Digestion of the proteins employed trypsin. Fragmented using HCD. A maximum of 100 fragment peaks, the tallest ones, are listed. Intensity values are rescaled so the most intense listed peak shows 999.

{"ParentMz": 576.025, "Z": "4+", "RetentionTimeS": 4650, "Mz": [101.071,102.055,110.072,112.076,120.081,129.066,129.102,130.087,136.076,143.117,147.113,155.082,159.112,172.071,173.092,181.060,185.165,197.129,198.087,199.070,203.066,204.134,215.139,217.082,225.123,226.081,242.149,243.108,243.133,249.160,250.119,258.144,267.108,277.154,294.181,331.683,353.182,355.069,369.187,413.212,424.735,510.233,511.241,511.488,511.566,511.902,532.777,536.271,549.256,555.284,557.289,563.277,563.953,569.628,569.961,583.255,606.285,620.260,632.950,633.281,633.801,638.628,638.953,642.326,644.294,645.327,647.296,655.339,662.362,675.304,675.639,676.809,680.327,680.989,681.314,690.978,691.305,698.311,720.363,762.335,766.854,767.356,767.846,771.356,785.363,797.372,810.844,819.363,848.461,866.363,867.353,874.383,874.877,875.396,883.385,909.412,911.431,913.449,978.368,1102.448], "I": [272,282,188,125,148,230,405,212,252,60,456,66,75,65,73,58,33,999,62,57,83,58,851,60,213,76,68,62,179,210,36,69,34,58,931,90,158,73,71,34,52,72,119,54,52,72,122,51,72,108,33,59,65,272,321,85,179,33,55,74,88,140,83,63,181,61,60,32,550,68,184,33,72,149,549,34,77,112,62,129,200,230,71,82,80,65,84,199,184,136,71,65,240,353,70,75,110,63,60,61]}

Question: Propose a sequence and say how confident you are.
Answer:
#1 EIQNGNLHESDSESVPRDFK, 0.99

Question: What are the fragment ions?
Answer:
147.11  y1 +K
294.18  y2 +F
662.36  y5 +PRD
331.68  y5(2+)
848.46  y7 +SV
424.74  y7(2+)
532.78  y9(2+) +SE
633.80  y11(2+) +SD
698.31  y12(2+) +E
766.85  y13(2+) +H
511.57  y13(3+)
549.26  y14(3+) +L
606.29  y16(3+) +GN
644.29  y17(3+) +N
243.13  b2 +EI
129.10  y1-18
130.09  y1-17
277.15  y2-17
645.33  y5-17
225.12  b2-18
353.18  b3-18
102.06  a1
215.14  a2
369.19  internal-PRD
413.21  internal-IQNG
101.07  imm. Q
110.07  imm. H
120.08  imm. F
511.90  y13(3+) M+1
767.36  y13(2+) M+1

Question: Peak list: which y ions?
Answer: y1, y2, y5, y7, y9, y11, y12, y13, y14, y16 and y17.

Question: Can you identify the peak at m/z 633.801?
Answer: The ion y11(2+) gives the peak at m/z 633.801; it corresponds to the last 11 residues (SDSESVPRDFK), charge 2+.

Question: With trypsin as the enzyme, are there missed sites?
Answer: 1, after R17.

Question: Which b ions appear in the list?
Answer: b2.